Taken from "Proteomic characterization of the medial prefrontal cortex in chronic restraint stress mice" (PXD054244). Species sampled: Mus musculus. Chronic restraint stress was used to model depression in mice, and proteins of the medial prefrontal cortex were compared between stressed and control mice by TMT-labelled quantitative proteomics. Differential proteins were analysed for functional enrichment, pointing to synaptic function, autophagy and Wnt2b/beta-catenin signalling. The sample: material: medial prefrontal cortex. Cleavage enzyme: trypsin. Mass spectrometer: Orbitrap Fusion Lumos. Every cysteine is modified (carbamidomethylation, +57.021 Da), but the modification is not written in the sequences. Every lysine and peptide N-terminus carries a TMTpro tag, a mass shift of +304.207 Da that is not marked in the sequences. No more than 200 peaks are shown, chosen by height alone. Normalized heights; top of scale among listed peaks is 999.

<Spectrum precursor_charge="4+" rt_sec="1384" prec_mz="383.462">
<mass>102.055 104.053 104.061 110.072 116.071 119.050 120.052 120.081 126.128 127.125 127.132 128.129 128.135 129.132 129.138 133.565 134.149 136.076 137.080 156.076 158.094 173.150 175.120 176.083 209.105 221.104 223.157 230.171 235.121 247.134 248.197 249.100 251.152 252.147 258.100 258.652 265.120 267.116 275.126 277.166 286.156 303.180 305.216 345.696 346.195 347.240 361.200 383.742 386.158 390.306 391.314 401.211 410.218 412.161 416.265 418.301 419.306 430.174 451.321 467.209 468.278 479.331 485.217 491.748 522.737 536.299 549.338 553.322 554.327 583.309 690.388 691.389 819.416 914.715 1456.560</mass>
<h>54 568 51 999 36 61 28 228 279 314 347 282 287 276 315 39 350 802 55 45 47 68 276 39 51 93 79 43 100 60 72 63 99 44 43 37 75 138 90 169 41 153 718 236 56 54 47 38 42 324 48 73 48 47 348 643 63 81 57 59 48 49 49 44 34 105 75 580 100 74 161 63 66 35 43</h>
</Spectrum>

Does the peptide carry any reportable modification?
No modification to report.

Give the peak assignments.
imm(E) at 102.055, imm(M) at 104.053, imm(H) at 110.072, reporter ion at 126.128, reporter ion at 127.125, reporter ion at 127.132, reporter ion at 128.129, reporter ion at 128.135, reporter ion at 129.132, reporter ion at 129.138, reporter ion at 134.149, imm(Y) at 136.076, imm(Y) M+1 at 137.080, y1-NH3 at 158.094, y1 at 175.120, internal HL-CO at 223.157, internal HL at 251.152, internal HH at 275.126, y4²⁺ at 277.166, y2-NH3 at 286.156, y2 at 303.180, cleaved tag at 305.216, y5²⁺ at 345.696, y5²⁺ M+1 at 346.195, a1 at 390.306, y6-H2O²⁺ at 401.211, y6²⁺ at 410.218, y3 at 416.265, b1 at 418.301, b1 M+1 at 419.306, internal YEH at 430.174, y7²⁺ at 491.748, y4-NH3 at 536.299, b2 at 549.338, y4 at 553.322, y4 M+1 at 554.327, y5 at 690.388, y5 M+1 at 691.389, y6 at 819.416

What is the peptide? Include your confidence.
LMYEHHLQR [99%]

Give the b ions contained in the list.
b1 and b2.

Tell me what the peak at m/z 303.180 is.
The ion y2 gives the peak at m/z 303.180; it corresponds to the last 2 residues (QR), charge 1+.

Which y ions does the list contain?
y1, y2, y3, y4, y5, y6 and y7.